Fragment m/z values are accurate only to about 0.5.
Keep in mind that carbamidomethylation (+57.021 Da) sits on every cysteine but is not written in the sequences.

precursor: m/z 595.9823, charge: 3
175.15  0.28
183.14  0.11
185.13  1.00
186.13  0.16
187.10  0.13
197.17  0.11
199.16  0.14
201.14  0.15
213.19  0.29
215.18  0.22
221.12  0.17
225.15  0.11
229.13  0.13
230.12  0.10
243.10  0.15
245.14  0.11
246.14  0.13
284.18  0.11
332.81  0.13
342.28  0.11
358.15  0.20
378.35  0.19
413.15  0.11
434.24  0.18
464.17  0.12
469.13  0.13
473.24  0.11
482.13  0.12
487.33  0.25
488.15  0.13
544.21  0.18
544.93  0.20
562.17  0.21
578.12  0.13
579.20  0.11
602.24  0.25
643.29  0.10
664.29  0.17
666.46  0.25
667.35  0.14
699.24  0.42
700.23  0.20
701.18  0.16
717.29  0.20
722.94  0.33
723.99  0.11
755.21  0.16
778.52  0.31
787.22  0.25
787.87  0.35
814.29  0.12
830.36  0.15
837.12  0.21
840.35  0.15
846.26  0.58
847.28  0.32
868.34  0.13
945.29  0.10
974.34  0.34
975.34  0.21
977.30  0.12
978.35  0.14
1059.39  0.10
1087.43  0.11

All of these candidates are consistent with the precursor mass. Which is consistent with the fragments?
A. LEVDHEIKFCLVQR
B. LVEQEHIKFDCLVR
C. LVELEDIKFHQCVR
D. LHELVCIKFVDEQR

Best fit: C
b and y ions that find a matching peak: 6 for A, 9 for B, 16 for C and 2 for D.

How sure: confident, 99%
Ions assigned: 175.15 (y1) | 185.13 (a2) | 213.19 (b2) | 342.28 (b3) | 434.24 (y3) | 562.17 (y4) | 666.46 (y10(2+)) | 699.24 (y5 or b6) | 722.94 (y11(2+)) | 778.52 (y12-H2O(2+)) | 787.87 (y12(2+)) | 837.12 (y13(2+)) | 846.26 (y6) | 847.28 (y6 iso1) | 974.34 (y7) | 975.34 (y7 iso1) | 1087.43 (y8 or b9)